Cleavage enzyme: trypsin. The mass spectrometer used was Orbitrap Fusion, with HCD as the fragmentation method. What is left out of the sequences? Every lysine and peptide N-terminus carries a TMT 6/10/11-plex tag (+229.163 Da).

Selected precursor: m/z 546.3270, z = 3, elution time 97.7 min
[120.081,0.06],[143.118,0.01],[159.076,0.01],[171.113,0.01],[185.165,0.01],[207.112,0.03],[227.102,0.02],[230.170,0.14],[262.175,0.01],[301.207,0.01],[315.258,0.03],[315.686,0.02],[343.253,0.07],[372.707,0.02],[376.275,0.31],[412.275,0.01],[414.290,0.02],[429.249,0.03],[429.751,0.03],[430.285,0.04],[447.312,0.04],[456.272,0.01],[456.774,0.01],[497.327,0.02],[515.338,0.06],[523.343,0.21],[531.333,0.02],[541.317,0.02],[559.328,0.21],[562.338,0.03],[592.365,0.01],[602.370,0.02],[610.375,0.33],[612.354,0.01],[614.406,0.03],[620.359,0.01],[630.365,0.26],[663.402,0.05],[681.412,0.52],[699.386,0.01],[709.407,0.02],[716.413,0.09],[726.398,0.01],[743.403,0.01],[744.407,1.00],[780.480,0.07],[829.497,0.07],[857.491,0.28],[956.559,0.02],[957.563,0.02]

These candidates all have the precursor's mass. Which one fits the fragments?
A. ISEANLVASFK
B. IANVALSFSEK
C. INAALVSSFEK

Option A.

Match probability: 99%
Assignments: immonium F = 120.081; internal VA-CO = 143.118; internal AS = 159.076; internal VA = 171.113; tag ion = 230.170; y2(2+) = 262.175; a1 = 315.258; b1 = 343.253; y1 = 376.275; b2-H2O = 412.275; b2 = 430.285; y2 = 523.343; a3 = 531.333; b3-H2O = 541.317; b3 = 559.328; y3-H2O = 592.365; a4 = 602.370; y3 = 610.375; b4-H2O = 612.354; b4 = 630.365; y4-H2O = 663.402; y4 = 681.412; a5 = 716.413; b5-H2O = 726.398; b5 = 744.407; y5 = 780.480; a6 = 829.497; b6 = 857.491; b7 = 956.559; b7 iso1 = 957.563